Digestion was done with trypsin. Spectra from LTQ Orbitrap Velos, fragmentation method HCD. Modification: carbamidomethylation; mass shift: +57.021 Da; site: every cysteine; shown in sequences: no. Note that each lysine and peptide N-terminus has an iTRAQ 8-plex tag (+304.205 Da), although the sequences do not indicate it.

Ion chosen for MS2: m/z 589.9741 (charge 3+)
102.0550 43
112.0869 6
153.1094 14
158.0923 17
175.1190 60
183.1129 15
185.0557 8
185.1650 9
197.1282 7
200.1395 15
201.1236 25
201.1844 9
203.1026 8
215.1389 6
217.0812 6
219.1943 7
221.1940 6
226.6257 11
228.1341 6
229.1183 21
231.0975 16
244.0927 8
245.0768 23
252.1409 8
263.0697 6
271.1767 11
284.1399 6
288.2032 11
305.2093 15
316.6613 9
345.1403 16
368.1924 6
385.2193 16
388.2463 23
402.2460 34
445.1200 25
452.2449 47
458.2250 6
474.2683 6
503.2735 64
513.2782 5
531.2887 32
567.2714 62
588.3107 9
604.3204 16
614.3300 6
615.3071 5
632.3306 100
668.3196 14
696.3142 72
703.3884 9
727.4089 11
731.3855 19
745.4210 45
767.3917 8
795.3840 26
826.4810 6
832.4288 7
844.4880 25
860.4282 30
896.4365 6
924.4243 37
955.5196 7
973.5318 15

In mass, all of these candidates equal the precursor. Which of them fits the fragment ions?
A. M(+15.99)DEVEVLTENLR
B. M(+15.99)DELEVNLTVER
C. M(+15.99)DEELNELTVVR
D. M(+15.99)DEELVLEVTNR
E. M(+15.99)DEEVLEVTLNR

Select A (M(+15.99)DEVEVLTENLR).

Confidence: 99%
What each peak is: 102.0550 imm E; 112.0869 imm R-NH3; 158.0923 y1-NH3; 175.1190 y1; 197.1282 internal LT-H2O; 200.1395 internal NL-CO; 201.1236 internal EV-CO; 203.1026 internal TE-CO; 215.1389 internal LT; 217.0812 internal DE-CO; 228.1341 internal NL; 229.1183 internal EV; 231.0975 internal TE; 244.0927 internal EN; 245.0768 internal DE; 271.1767 y2-NH3; 288.2032 y2; 305.2093 intact tag; 345.1403 internal TEN; 385.2193 y3-NH3; 402.2460 y3; 452.2449 b1; 458.2250 internal LTEN; 503.2735 b2-CH4SO; 513.2782 y4-H2O; 531.2887 y4; 567.2714 b2; 614.3300 y5-H2O; 615.3071 y5-NH3; 632.3306 y5; 668.3196 a3; 696.3142 b3; 727.4089 y6-H2O; 731.3855 b4-CH4SO; 745.4210 y6; 767.3917 a4; 795.3840 b4; 826.4810 y7-H2O; 844.4880 y7; 860.4282 b5-CH4SO; 896.4365 a5; 924.4243 b5; 955.5196 y8-H2O; 973.5318 y8